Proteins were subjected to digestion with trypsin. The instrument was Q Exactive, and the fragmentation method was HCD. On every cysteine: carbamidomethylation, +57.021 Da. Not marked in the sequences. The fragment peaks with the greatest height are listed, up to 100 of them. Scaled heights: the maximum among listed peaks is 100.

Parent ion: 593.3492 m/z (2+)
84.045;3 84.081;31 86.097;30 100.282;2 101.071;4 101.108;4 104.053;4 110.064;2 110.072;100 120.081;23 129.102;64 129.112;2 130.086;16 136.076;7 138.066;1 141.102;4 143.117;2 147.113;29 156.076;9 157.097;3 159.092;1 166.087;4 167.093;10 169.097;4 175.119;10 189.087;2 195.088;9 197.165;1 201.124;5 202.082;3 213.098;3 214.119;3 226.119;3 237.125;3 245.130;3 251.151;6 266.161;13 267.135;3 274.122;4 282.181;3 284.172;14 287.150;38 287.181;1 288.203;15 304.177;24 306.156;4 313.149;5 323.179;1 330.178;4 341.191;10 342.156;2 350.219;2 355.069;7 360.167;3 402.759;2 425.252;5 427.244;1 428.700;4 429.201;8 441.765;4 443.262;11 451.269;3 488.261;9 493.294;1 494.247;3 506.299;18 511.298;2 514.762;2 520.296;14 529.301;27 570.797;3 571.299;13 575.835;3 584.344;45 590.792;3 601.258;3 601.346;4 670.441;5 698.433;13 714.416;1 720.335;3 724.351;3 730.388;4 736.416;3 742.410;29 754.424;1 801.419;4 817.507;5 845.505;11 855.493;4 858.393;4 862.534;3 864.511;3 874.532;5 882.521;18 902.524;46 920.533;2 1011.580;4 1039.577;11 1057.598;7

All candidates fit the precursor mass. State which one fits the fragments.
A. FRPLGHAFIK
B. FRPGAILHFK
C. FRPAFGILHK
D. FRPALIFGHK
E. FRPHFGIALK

Choice D, FRPALIFGHK.

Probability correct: 99%
Matched peaks:
m/z 84.081: immonium K-NH3
m/z 86.097: immonium L/I
m/z 101.108: immonium K
m/z 110.072: immonium H
m/z 120.081: immonium F
m/z 129.102: y1-H2O
m/z 129.112: immonium R
m/z 130.086: y1-NH3
m/z 141.102: int. PA-CO
m/z 147.113: y1
m/z 167.093: int. GH-CO
m/z 169.097: int. PA
m/z 195.088: int. GH
m/z 266.161: y2-H2O
m/z 282.181: int. PAL
m/z 284.172: y2
m/z 287.150: b2-NH3
m/z 304.177: b2
m/z 341.191: y3
m/z 342.156: int. FGH
m/z 441.765: y8^2
m/z 488.261: y4
m/z 520.296: b9^2
m/z 584.344: p-H2O^2
m/z 601.346: y5
m/z 670.441: a6
m/z 698.433: b6
m/z 817.507: a7
m/z 845.505: b7
m/z 874.532: a8
m/z 882.521: y8
m/z 902.524: b8
m/z 1039.577: b9